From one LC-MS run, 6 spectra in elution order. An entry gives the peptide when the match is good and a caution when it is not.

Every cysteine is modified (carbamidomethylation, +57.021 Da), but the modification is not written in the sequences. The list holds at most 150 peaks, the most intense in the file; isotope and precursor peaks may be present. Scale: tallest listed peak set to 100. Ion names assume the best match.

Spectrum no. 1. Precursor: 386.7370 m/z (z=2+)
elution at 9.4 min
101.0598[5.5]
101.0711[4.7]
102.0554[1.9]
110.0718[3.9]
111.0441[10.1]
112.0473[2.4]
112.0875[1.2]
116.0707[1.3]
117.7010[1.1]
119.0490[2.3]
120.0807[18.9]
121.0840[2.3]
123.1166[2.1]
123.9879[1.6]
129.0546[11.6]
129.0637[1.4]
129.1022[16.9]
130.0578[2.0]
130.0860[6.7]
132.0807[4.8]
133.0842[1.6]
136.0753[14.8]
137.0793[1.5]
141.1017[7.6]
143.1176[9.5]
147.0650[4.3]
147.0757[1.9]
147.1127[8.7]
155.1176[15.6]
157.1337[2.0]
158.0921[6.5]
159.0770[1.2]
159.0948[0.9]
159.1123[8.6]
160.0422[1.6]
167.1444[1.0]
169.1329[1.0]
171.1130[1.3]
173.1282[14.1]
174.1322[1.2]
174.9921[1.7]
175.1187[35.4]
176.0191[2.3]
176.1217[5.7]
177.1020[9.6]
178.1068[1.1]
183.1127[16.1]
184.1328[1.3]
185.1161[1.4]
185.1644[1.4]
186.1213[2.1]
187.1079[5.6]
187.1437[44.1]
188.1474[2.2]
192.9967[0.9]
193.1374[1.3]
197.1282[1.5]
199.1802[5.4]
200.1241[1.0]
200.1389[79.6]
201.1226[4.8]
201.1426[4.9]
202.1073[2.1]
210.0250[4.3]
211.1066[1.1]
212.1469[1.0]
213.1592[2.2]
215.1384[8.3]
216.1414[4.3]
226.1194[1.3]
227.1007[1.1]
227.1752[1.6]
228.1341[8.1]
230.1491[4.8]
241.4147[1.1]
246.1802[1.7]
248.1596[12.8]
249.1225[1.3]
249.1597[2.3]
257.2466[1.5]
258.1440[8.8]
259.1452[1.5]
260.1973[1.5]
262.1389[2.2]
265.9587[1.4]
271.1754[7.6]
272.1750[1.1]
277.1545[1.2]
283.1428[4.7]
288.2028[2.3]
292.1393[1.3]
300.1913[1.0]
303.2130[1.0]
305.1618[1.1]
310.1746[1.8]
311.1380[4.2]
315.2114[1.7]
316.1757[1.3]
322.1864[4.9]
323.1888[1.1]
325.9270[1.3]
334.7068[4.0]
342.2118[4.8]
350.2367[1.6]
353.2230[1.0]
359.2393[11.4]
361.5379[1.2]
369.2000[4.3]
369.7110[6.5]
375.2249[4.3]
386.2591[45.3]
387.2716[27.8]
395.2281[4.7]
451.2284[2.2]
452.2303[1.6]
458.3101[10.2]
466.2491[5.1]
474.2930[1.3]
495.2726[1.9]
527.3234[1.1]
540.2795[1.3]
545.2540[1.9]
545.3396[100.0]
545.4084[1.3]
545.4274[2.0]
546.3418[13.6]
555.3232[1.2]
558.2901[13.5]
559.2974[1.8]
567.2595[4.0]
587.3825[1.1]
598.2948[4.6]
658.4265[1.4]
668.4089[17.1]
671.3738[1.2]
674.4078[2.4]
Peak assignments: 545.3396 (y5), 200.1389 (a2), 175.1187 (y1), 546.3418 (y5 iso1), 359.2393 (y3), 458.3101 (y4), 258.1440 (SVA internal), 228.1341 (b2), 271.1754 (y2-NH3), 158.0921 (y1-NH3), 176.1217 (y1 iso1), 201.1426 (a2 iso1), 342.2118 (y3-NH3), 288.2028 (y2), 259.1452 (SVA internal iso1), 658.4265 (y6), 112.0875 (Imm-R-NH3), 211.1066 (b2-NH3), 300.1913 (ISV internal), 159.0948 (y1-NH3 iso1)
Suggested sequence: NISVALR, probability 90%
Observed mass: 771.459 Da

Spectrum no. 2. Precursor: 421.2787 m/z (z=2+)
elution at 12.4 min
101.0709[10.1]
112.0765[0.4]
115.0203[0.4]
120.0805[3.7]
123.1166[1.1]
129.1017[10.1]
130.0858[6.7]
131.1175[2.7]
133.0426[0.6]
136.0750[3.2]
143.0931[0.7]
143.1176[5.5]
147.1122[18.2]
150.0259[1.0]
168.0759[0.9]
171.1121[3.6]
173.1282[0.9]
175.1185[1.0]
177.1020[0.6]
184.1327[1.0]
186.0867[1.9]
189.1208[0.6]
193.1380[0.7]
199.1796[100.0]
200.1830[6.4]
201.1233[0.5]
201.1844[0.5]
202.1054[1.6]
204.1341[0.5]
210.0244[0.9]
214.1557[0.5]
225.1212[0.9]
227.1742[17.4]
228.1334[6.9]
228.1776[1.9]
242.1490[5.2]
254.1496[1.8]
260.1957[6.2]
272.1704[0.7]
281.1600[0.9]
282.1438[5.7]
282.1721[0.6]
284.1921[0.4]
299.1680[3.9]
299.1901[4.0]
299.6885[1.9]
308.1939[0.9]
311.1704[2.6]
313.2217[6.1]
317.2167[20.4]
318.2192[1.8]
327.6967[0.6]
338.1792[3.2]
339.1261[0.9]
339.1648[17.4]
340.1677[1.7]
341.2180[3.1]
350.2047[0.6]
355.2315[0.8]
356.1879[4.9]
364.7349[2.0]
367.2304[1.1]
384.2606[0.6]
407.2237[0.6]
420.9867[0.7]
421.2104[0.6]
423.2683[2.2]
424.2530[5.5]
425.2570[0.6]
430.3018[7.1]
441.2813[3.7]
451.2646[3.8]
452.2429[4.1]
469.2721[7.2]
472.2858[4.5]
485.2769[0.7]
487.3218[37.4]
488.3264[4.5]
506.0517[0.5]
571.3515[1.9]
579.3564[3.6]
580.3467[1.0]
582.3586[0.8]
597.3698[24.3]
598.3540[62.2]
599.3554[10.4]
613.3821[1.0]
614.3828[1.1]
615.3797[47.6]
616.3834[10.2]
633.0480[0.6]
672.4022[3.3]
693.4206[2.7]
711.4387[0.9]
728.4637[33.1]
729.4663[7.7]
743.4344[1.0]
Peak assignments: 199.1796 (a2), 598.3540 (y6-NH3), 615.3797 (y6), 487.3218 (y5), 728.4637 (y7), 317.2167 (y3), 147.1122 (y1), 227.1742 (b2), 599.3554 (y6-NH3 iso1), 616.3834 (y6 iso1), 129.1017 (y1-H2O), 101.0709 (Imm-Q), 729.4663 (y7 iso1), 430.3018 (y4), 228.1334 (GLG internal), 130.0858 (y1-NH3), 200.1830 (a2 iso1), 260.1957 (y2), 143.1176 (GL-CO internal), 242.1490 (LQ internal), 488.3264 (y5 iso1), 299.1680 (LQG internal), 171.1121 (GL internal), 341.2180 (GLGL internal), 364.7349 (y7++), 186.0867 (QG internal), 228.1776 (b2 iso1), 318.2192 (y3 iso1), 308.1939 (y6++), 711.4387 (y7-NH3), 355.2315 (b3), 582.3586 (b6), 201.1844 (a2 iso2), 214.1557 (LQ-CO internal)
Suggested sequence: LLQGLGLK, probability 98%
Observed mass: 840.543 Da

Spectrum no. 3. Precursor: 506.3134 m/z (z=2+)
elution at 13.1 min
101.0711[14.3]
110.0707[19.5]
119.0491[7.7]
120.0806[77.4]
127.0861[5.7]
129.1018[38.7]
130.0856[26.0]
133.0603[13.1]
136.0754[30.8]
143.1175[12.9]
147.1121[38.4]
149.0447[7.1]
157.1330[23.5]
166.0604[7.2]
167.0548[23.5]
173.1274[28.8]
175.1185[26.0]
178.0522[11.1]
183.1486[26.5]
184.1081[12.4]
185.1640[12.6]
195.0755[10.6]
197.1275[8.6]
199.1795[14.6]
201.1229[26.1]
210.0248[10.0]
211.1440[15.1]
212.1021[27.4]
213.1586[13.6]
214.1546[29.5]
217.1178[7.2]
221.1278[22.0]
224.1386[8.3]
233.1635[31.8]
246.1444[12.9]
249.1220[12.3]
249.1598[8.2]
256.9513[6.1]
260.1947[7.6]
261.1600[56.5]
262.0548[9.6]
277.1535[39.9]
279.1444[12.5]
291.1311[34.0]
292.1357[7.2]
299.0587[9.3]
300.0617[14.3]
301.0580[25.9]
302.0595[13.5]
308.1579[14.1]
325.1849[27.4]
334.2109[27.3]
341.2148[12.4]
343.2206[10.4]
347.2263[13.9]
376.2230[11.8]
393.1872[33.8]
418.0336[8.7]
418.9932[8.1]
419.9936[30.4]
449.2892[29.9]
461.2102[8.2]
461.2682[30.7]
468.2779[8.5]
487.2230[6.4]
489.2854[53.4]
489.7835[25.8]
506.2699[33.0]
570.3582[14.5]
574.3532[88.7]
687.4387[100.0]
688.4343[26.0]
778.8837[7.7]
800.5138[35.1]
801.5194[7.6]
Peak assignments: 687.4387 (y6), 574.3532 (y5), 129.1018 (y1-H2O), 147.1121 (y1), 800.5138 (y7), 461.2682 (y4), 449.2892 (y8++), 212.1021 (b2), 325.1849 (b3), 130.0856 (y1-NH3), 308.1579 (b3-NH3), 347.2263 (y3), 184.1081 (a2), 341.2148 (ILN internal), 195.0755 (b2-NH3), 801.5194 (y7 iso1), 260.1947 (y2)
Suggested sequence: NPLILNSLK, probability 99%
Observed mass: 1010.612 Da

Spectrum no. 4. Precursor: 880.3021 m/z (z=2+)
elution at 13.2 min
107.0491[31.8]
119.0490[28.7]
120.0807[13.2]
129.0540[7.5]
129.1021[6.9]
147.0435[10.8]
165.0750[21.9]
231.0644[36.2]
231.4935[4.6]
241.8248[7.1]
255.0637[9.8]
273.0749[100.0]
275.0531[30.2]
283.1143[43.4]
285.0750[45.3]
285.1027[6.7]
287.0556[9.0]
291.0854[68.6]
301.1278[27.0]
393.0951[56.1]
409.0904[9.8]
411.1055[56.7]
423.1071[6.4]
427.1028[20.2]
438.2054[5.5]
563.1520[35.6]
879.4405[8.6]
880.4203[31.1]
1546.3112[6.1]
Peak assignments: none made
Suggested sequence: not identified
Observed mass: 1758.590 Da

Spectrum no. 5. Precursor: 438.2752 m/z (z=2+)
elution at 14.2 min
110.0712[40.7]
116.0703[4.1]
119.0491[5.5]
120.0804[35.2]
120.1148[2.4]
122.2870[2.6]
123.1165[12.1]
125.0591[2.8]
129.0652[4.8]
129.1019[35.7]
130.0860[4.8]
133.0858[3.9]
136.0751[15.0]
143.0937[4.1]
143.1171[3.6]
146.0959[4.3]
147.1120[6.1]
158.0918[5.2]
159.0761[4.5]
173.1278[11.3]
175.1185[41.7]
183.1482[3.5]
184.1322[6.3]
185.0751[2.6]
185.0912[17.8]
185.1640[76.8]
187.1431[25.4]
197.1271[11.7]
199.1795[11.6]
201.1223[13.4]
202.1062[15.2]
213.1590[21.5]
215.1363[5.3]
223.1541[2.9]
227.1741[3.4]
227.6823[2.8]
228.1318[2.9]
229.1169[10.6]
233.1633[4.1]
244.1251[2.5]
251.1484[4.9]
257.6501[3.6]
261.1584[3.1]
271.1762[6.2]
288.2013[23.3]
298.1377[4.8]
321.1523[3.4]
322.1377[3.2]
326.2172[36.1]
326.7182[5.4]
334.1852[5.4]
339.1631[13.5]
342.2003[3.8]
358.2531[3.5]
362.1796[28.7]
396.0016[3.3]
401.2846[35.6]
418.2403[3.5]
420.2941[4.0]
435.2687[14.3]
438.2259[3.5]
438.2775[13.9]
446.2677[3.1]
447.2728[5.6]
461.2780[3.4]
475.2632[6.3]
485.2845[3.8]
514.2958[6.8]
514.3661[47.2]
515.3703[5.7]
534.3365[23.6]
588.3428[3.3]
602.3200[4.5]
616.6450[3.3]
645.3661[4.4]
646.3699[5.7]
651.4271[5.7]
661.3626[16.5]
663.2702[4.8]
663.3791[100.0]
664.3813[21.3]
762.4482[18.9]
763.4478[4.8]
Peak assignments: 663.3791 (y5), 185.1640 (a2), 175.1185 (y1), 120.0804 (Imm-F), 534.3365 (y4), 288.2013 (y2), 213.1590 (b2), 664.3813 (y5 iso1), 762.4482 (y6), 435.2687 (y3), 271.1762 (y2-NH3), 158.0918 (y1-NH3), 763.4478 (y6 iso1), 645.3661 (y5-H2O), 342.2003 (b3), 418.2403 (y3-NH3)
Suggested sequence: LVEVFLR, probability 85%; or something unlisted, probability 15%
Observed mass: 874.536 Da

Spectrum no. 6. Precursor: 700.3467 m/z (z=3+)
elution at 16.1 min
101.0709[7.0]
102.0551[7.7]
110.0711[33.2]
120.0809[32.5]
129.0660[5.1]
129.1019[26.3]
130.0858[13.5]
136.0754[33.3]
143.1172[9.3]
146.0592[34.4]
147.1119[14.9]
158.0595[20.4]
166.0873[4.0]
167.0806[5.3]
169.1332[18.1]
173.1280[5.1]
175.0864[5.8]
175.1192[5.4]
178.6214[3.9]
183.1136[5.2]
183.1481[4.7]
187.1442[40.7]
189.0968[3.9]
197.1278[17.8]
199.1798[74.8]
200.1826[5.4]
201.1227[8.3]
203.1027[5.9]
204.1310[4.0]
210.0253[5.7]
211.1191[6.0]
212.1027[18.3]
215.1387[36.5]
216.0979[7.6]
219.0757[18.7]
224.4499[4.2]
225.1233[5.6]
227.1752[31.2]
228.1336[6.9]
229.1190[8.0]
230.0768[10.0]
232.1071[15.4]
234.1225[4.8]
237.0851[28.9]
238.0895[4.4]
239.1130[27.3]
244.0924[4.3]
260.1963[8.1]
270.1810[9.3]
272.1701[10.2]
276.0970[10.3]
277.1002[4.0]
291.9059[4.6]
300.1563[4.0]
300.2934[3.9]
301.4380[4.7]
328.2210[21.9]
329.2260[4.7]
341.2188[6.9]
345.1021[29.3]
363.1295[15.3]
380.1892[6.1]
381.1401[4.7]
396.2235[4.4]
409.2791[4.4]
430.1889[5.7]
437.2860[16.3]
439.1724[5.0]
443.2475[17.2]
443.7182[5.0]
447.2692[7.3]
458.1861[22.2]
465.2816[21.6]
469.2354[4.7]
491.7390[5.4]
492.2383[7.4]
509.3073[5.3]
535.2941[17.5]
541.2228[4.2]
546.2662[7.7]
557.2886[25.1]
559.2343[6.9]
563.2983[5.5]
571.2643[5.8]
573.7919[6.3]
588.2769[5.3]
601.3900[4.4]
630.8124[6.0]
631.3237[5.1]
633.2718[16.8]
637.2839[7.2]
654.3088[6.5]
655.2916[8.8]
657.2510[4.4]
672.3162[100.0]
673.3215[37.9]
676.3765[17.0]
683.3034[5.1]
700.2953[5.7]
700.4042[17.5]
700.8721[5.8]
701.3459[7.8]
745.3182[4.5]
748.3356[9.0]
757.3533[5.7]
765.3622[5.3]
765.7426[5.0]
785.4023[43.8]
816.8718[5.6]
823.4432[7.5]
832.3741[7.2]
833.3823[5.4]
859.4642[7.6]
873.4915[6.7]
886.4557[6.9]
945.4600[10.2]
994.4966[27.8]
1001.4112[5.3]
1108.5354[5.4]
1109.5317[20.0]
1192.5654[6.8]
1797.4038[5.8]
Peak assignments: none made
Suggested sequence: no confident match
Observed mass: 2098.018 Da

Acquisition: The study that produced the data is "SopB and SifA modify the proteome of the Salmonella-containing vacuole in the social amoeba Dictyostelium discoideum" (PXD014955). The study's record names Dictyostelium discoideum and Salmonella enterica subsp. enterica serovar Typhimurium str. 14028S. Conditions of this sample: fraction: gel slice 2. Protease used: trypsin. How were the spectra acquired? On Q Exactive, using HCD.